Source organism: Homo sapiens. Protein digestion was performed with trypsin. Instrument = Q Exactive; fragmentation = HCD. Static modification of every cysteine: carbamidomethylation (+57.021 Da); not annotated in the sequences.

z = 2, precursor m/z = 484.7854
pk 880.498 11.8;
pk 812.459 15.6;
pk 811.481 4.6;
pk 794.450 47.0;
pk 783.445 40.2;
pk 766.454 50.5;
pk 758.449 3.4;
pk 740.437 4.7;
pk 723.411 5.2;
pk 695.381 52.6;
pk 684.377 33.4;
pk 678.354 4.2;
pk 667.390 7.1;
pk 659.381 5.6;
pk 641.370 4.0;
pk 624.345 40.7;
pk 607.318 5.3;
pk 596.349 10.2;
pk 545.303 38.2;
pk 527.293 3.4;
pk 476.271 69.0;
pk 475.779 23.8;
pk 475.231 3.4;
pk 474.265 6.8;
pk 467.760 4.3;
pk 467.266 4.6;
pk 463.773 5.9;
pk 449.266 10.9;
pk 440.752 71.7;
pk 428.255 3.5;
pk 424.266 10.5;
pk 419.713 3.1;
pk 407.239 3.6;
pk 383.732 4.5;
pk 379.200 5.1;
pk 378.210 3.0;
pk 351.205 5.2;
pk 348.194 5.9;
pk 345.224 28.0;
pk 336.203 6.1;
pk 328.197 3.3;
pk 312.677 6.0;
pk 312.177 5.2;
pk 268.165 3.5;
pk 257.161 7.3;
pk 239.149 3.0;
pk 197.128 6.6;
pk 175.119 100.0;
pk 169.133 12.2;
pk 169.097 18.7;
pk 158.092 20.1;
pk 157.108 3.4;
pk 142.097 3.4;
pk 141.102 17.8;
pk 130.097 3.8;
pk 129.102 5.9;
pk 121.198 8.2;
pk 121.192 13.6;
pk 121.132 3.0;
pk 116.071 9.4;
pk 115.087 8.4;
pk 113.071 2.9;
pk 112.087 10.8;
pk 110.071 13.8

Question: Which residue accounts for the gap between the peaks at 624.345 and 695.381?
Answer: The gap amounts to 71.036; the matching residue is alanine (A) at residue mass 71.037.

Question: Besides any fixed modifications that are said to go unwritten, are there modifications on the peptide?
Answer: Modifications to report: none.

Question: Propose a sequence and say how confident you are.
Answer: APVRAEAVR (prob. 99%)

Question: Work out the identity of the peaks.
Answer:
112.087 immonium R-NH3
141.102 a2
157.108 y1-H2O
158.092 y1-NH3
169.097 b2
169.133 internal PV-CO
175.119 y1
197.128 internal PV
239.149 b5-H2O++
257.161 y2-NH3
268.165 b3
312.677 b6++
328.197 y3-NH3
345.224 y3
348.194 b7++
351.205 y6++
407.239 b4-NH3
424.266 b4
440.752 y8-NH3++
449.266 y8++
474.265 y4
475.779 precursor-H2O++
476.271 precursor-NH3++
527.293 y5-H2O
545.303 y5
596.349 a6
607.318 b6-NH3
624.345 b6
667.390 a7
678.354 b7-NH3
684.377 y6-NH3
695.381 b7
766.454 a8
783.445 y7-NH3
794.450 b8
880.498 y8-NH3

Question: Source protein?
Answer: Myosin light chain kinase 3 (MYLK3, Q32MK0), residues 466 to 474.